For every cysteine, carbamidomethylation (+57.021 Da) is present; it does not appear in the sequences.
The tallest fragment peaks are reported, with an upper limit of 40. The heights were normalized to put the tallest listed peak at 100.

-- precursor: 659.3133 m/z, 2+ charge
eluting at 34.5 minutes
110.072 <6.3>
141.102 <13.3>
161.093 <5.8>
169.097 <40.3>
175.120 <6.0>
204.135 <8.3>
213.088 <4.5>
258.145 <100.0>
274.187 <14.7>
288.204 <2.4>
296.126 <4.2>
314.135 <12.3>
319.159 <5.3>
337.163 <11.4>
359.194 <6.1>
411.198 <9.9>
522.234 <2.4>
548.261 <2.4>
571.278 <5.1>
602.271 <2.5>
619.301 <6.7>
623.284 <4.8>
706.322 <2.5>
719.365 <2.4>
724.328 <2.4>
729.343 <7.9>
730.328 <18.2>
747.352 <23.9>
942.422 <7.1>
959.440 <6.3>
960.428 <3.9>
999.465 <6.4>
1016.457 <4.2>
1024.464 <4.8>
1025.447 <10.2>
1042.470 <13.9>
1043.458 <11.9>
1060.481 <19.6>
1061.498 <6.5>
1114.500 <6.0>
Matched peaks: 161.093: y2; 258.145: y3; 359.194: y4; 571.278: y6; 337.163: b3; 619.301: b6; 747.352: b7; 959.440: b9; 1060.481: b10; 602.271: b6-NH3; 729.343: b7-H2O; 730.328: b7-NH3; 942.422: b9-NH3; 1042.470: b10-H2O; 1043.458: b10-NH3; 522.234: b10-NH3^2; 719.365: a7; 141.102: internal-PA-CO; 169.097: internal-PA; 213.088: internal-PD; 296.126: internal-PDT-H2O; 314.135: internal-PDT; 411.198: internal-PANQ; 623.284: internal-PANQPD; 110.072: imm. H
Sequences that fit:
1) QAHPANQPDTPAA (0.99)
PTMs: none | Theoretical neutral mass: 1316.6109 Da | Intensity explained: 80% | Bond coverage: 6 of 12 | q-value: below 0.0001 | Measured neutral mass: 1316.612 Da

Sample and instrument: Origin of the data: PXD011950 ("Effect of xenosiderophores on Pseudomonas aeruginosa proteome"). Sample origin: Pseudomonas aeruginosa PAO1. The digesting enzyme was trypsin. Recorded on Q Exactive.